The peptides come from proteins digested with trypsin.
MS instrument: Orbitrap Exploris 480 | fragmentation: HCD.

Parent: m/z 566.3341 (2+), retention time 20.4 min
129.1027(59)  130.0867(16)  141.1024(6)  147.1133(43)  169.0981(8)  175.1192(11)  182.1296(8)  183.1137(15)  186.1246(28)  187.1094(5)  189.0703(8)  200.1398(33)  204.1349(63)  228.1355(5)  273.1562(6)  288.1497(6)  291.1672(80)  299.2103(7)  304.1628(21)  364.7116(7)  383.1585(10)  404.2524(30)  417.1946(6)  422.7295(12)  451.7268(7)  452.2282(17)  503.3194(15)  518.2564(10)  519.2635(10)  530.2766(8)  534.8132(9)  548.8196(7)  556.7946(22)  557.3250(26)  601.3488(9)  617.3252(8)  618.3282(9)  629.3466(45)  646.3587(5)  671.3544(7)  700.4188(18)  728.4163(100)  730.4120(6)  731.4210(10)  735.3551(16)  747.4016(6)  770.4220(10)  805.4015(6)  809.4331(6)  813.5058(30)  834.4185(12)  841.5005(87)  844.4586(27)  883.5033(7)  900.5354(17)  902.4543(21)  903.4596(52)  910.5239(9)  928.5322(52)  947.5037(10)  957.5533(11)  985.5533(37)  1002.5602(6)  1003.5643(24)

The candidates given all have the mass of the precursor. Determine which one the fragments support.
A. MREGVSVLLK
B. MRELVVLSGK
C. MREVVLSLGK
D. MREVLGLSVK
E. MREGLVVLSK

Final answer: B, MRELVVLSGK. Match counts for b and y ions: 4 for A, 14 for B, 9 for C, 6 for D and 4 for E.

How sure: 99%
Matched peaks:
ion	m/z
b6	728.42
b7	841.50
y3	291.17
y2	204.13
y1-H2O	129.10
b8	928.53
b5	629.35
y1	147.11
b9	985.55
a7	813.51
y4	404.25
y2-H2O	186.12
precursor-H2O++	557.33
a6	700.42
a8	900.54
y1-NH3	130.09
y5	503.32
a9	957.55
b8-H2O	910.52
a5	601.35
b4	530.28
b6++	364.71
b2	288.15
y3-H2O	273.16
b3	417.19
y2-NH3	187.11